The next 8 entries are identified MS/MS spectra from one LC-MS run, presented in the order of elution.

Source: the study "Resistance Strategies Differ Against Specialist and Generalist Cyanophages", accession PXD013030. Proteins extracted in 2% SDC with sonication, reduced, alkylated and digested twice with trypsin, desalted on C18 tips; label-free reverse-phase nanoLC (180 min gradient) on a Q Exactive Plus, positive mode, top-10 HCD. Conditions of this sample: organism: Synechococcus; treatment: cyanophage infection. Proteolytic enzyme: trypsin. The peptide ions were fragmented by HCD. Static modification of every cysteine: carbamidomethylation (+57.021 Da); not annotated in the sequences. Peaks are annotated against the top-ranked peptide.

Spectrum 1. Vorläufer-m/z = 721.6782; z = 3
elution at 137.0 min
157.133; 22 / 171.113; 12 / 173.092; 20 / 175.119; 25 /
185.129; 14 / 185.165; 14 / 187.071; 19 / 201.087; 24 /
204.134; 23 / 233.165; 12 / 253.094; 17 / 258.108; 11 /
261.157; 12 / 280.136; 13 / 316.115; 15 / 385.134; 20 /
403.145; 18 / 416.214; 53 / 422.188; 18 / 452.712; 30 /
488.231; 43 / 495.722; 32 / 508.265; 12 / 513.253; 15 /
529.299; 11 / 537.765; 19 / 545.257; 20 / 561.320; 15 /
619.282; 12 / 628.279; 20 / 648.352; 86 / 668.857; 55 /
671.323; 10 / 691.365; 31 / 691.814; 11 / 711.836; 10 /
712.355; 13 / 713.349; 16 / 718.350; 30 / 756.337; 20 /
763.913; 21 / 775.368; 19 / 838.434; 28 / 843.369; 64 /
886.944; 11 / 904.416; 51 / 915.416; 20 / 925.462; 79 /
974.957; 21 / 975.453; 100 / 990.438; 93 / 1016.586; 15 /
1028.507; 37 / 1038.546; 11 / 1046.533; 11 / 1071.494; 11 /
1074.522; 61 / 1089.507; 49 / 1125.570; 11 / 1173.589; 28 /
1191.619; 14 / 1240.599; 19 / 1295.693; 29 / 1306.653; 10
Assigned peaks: 171.113 is internal AV, 173.092 is internal EA-CO, 175.119 is y(1), 187.071 is internal GE, 201.087 is internal EA, 258.108 is internal GEA, 316.115 is internal DEA, 422.188 is y(7)^2, 452.712 is b(8)^2, 488.231 is b(9)^2, 495.722 is y(8)^2, 513.253 is y(4), 537.765 is b(10)^2, 545.257 is y(9)^2, 619.282 is b(5), 628.279 is y(5), 718.350 is b(6), 756.337 is y(6), 775.368 is b(7), 843.369 is y(7), 904.416 is b(8), 975.453 is b(9), 990.438 is y(8), 1071.494 is y(9)-H2O, 1074.522 is b(10), 1089.507 is y(9), 1173.589 is b(11)
Top hit: RFDEAVGEAVVFSQDNHSR [0.99]
Mods: none; Monoisotopic mass: 2162.0141 Da

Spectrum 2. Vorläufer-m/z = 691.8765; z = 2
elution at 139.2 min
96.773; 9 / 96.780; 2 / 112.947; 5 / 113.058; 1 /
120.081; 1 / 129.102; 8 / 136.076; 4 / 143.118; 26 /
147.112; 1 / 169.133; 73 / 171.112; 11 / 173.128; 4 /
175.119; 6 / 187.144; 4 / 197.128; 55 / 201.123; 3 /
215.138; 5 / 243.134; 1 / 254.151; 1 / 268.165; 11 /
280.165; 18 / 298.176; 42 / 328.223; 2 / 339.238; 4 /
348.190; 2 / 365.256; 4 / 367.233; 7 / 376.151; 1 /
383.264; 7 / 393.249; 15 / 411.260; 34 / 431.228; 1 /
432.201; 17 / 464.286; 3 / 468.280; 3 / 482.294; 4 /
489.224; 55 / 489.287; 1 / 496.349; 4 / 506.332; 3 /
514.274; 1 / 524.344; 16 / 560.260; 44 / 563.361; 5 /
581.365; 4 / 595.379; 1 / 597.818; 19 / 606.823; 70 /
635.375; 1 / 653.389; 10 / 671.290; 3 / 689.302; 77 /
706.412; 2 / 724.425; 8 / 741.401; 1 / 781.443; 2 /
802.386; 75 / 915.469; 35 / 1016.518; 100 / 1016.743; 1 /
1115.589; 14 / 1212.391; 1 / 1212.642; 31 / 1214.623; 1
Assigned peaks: 143.118 is a(2), 169.133 is internal VP-CO, 171.112 is b(2), 173.128 is internal VT-CO, 175.119 is y(1), 187.144 is internal TL-CO, 197.128 is internal VP, 201.123 is internal VT, 215.138 is internal TL, 243.134 is internal IE, 268.165 is b(3), 280.165 is internal PVT-H2O, 298.176 is internal PVT, 328.223 is internal TLI, 339.238 is a(4), 367.233 is b(4), 411.260 is internal PVTL, 432.201 is y(3), 468.280 is b(5), 489.224 is y(4), 524.344 is internal PVTLI, 560.260 is y(5), 581.365 is b(6), 597.818 is y(11)-H2O^2, 606.823 is y(11)^2, 653.389 is internal PVTLIE, 671.290 is y(6)-H2O, 689.302 is y(6), 802.386 is y(7), 915.469 is y(8), 1016.518 is y(9), 1115.589 is y(10), 1212.642 is y(11)
Top hit: AVPVTLIEAGPCR [0.99]
Mods: only the fixed ones; Monoisotopic mass: 1381.7388 Da

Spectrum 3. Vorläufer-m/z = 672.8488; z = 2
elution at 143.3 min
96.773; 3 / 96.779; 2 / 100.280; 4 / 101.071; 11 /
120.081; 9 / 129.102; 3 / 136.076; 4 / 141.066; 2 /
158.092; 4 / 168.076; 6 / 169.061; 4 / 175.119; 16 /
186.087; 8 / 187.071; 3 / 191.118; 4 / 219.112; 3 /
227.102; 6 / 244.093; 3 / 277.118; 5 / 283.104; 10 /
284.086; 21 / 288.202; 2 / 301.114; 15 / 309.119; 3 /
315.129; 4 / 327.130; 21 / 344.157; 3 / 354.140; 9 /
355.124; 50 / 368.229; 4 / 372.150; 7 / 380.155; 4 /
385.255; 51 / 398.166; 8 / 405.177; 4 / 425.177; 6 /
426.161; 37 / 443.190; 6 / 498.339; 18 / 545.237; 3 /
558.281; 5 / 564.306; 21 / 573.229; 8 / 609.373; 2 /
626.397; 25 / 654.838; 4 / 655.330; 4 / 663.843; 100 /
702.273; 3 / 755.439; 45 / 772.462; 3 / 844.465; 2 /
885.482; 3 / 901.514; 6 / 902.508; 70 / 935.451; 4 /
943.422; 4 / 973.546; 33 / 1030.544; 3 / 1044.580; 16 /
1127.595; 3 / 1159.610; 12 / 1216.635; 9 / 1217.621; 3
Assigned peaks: 101.071 is a(1), 120.081 is immonium F, 158.092 is a(2), 168.076 is b(2)-H2O, 169.061 is b(2)-NH3, 175.119 is y(1), 186.087 is b(2), 187.071 is internal DA, 191.118 is internal AF-CO, 219.112 is internal AF, 244.093 is internal GDA, 277.118 is internal FE, 283.104 is b(3)-H2O, 284.086 is b(3)-NH3, 288.202 is y(2), 301.114 is b(3), 315.129 is internal GDAA, 344.157 is a(4), 354.140 is b(4)-H2O, 355.124 is b(4)-NH3, 368.229 is y(3)-NH3, 372.150 is b(4), 385.255 is y(3), 405.177 is internal FEQ, 425.177 is b(5)-H2O, 426.161 is b(5)-NH3, 443.190 is b(5), 498.339 is y(4), 573.229 is b(6)-NH3, 609.373 is y(5)-NH3, 626.397 is y(5), 663.843 is precursor-H2O^2, 702.273 is b(7)-NH3, 755.439 is y(6), 885.482 is y(7)-NH3, 902.508 is y(7), 943.422 is b(9)-NH3, 973.546 is y(8), 1044.580 is y(9), 1159.610 is y(10), 1216.635 is y(11)
Top hit: QGDAAFEQLPIR [0.99]
Mods: none; Monoisotopic mass: 1343.6834 Da

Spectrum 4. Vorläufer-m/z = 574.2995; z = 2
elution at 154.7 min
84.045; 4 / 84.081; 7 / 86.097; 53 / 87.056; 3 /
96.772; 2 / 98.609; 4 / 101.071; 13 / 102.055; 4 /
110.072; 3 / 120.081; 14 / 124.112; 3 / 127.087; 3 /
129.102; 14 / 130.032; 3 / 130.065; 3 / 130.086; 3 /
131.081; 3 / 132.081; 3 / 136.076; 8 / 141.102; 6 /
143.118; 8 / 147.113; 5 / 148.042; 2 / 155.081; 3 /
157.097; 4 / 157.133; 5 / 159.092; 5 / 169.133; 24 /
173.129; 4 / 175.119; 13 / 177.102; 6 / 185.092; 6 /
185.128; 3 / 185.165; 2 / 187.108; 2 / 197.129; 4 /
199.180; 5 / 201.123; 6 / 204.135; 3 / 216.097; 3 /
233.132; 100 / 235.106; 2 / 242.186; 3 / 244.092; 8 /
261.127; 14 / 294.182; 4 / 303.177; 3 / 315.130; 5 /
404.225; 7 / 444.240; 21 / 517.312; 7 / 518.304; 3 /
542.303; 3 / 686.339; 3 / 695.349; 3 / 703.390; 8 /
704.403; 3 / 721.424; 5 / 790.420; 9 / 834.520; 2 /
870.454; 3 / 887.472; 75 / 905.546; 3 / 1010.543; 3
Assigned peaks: 84.045 is immonium Q-NH3, 86.097 is immonium L/I, 101.071 is immonium Q, 157.097 is internal PS-CO, 159.092 is immonium W, 175.119 is y(1), 185.092 is internal PS, 197.129 is b(2)-CH4SO, 233.132 is a(2), 261.127 is b(2), 294.182 is b(3)-CH4SO, 303.177 is y(2), 404.225 is y(3), 444.240 is y(7)^2, 517.312 is y(4), 542.303 is precursor-CH4SO^2, 703.390 is y(5), 790.420 is y(6), 870.454 is y(7)-NH3, 887.472 is y(7)
Top hit: M(+15.99)LPSWLTQR [0.99]
Mods: oxidation on M1; Monoisotopic mass: 1146.5856 Da

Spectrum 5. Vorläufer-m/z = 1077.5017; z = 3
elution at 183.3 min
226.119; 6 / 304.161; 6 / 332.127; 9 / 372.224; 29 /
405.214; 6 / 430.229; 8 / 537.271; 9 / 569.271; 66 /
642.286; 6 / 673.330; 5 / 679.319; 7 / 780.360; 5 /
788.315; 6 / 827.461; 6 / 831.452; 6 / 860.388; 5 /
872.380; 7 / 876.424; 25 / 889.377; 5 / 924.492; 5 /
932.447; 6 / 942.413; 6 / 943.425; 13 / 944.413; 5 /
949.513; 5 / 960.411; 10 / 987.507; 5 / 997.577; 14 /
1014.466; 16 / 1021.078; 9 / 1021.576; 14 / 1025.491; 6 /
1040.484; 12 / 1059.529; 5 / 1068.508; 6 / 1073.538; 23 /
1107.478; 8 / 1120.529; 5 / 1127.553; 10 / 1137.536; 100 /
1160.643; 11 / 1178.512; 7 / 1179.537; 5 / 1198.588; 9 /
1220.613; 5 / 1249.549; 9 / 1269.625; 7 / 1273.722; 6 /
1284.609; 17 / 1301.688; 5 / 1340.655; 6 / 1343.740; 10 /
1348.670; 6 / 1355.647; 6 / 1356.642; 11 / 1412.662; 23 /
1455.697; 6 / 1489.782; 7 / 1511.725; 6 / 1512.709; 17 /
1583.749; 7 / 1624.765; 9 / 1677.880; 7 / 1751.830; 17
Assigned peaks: 537.271 is y(10)-CH4SO^2, 569.271 is y(10)^2, 679.319 is y(6), 780.360 is y(7), 788.315 is b(8), 889.377 is b(9), 943.425 is y(8), 960.411 is b(10), 1040.484 is y(9), 1073.538 is y(10)-CH4SO, 1107.478 is b(11), 1137.536 is y(10), 1178.512 is b(12), 1220.613 is y(11)-CH4SO, 1249.549 is b(13), 1284.609 is y(11), 1348.670 is y(13)-CH4SO, 1355.647 is y(12), 1412.662 is y(13), 1511.725 is y(14)
Top hit: GM(+15.99)PTDQAATAFAAGQVDAVGAFPPYTGTAM(+15.99)QR [0.90]
Mods: oxidation on M2 and oxidation on M30; Monoisotopic mass: 3229.4808 Da
Probably mixed in: IYQASTSELYGLVQEVPQK, charge 2, m/z 1077.06; its peaks: 372.224 is y(3), 405.214 is b(3), 827.461 is y(7), 1273.722 is y(11), 1489.782 is y(13)

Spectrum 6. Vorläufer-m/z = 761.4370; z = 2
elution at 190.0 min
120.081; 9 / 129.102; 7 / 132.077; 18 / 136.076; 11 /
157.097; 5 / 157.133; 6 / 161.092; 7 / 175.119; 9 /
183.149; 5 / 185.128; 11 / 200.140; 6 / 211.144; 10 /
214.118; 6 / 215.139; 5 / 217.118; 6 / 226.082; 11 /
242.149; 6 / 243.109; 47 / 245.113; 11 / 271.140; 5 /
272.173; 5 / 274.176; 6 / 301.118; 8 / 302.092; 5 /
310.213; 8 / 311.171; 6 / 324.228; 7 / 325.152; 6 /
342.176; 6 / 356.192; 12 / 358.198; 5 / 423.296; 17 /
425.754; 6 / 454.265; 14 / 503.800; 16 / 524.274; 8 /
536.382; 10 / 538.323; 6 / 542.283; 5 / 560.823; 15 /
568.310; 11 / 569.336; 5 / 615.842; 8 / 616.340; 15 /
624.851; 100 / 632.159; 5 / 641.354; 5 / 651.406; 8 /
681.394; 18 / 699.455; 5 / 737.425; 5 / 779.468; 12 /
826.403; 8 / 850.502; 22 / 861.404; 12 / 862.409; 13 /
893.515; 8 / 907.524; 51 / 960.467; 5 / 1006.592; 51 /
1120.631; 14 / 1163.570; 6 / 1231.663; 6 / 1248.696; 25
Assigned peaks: 161.092 is y(2), 183.149 is a(2), 211.144 is b(2), 271.140 is internal GVN, 274.176 is y(3), 310.213 is internal PLV, 324.228 is b(3), 342.176 is internal VNQ, 356.192 is internal NQL, 423.296 is b(4), 536.382 is b(5), 538.323 is internal PLVLD, 651.406 is b(6), 779.468 is b(7), 850.502 is b(8), 907.524 is b(9), 1006.592 is b(10), 1120.631 is b(11), 1231.663 is b(12)-NH3, 1248.696 is b(12)
Top hit: IPLVLDQAGVNQLAA [0.98]
Mods: none; Monoisotopic mass: 1520.8562 Da

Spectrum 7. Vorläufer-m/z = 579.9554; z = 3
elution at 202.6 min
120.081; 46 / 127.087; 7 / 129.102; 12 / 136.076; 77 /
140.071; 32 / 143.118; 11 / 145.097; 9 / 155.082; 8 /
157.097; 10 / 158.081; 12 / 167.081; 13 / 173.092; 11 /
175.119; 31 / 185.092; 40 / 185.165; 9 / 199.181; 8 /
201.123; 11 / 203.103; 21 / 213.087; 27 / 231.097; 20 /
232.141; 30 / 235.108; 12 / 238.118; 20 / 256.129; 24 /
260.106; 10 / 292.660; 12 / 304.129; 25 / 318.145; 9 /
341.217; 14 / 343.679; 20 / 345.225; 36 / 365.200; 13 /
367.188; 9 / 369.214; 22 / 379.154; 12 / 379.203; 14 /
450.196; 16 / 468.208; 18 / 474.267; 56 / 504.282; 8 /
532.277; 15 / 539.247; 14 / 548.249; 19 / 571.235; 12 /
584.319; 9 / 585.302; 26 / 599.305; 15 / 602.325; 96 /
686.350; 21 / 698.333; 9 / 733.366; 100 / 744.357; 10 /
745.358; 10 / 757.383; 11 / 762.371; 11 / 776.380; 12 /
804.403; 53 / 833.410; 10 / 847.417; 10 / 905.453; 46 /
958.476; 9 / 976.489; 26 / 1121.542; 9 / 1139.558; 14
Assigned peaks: 136.076 is immonium Y, 145.097 is internal AT-CO, 155.082 is internal AT-H2O, 157.097 is internal PS-CO, 167.081 is internal PS-H2O, 173.092 is internal AT, 175.119 is y(1), 185.092 is internal PS, 203.103 is a(2), 213.087 is b(2)-H2O, 231.097 is b(2), 232.141 is y(2), 235.108 is internal YA, 238.118 is internal PSA-H2O, 256.129 is internal PSA, 260.106 is internal MQ, 292.660 is y(5)-H2O^2, 345.225 is y(3), 367.188 is y(6)^2, 369.214 is internal PSAL, 468.208 is b(5)-H2O, 474.267 is y(4), 532.277 is internal PSALY, 584.319 is y(5)-H2O, 585.302 is y(5)-NH3, 599.305 is b(6), 602.325 is y(5), 733.366 is y(6), 744.357 is b(7)-H2O, 762.371 is b(7), 804.403 is y(7), 833.410 is b(8), 905.453 is y(8), 958.476 is y(9)-H2O, 976.489 is y(9), 1121.542 is y(10)-H2O, 1139.558 is y(10)
Top hit: ETPSALYATAMQELGR [0.99]
Mods: none; Monoisotopic mass: 1736.8403 Da

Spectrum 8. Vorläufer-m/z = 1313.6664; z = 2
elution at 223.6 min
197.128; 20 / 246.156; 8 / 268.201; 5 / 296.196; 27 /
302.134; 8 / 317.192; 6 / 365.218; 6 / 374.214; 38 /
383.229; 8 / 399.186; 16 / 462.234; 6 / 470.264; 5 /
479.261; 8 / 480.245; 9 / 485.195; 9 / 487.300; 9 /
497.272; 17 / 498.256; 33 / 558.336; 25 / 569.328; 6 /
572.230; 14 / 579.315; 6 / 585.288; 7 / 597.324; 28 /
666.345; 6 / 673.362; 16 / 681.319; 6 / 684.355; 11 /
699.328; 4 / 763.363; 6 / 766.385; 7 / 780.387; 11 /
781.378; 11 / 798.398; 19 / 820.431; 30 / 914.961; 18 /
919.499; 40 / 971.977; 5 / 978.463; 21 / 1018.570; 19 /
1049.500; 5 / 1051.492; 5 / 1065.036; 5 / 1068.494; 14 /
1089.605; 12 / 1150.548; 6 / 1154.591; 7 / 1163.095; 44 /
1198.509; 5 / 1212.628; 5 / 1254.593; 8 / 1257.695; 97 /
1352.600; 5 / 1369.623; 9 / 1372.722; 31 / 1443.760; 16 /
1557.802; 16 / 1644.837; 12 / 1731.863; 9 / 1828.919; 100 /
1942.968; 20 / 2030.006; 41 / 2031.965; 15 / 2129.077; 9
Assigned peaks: 197.128 is internal VP, 246.156 is y(2), 296.196 is internal VPV, 302.134 is b(3), 317.192 is y(3), 374.214 is y(4), 383.229 is internal PVVS, 399.186 is b(4), 470.264 is a(5), 480.245 is b(5)-H2O, 487.300 is y(5), 497.272 is internal PVVSN, 498.256 is b(5), 558.336 is y(6), 569.328 is a(6), 572.230 is internal PSSNAD, 579.315 is b(6)-H2O, 597.324 is b(6), 666.345 is b(7)-H2O, 673.362 is y(7), 684.355 is b(7), 780.387 is b(8)-H2O, 781.378 is b(8)-NH3, 798.398 is b(8), 820.431 is y(8), 914.961 is y(19)^2, 919.499 is y(9), 971.977 is y(20)^2, 1018.570 is y(10), 1065.036 is y(22)^2, 1089.605 is y(11), 1154.591 is y(24)-NH3^2, 1163.095 is y(24)^2, 1212.628 is y(25)^2, 1254.593 is b(13), 1257.695 is y(13), 1352.600 is b(14)-NH3, 1369.623 is b(14), 1372.722 is y(14), 1443.760 is y(15), 1557.802 is y(16), 1644.837 is y(17), 1731.863 is y(18), 1828.919 is y(19), 1942.968 is y(20), 2030.006 is y(21), 2129.077 is y(22)
Top hit: SDVPVVSNPSSNADPAAVVFDAIGAAR [0.90]
Mods: none; Monoisotopic mass: 2625.3035 Da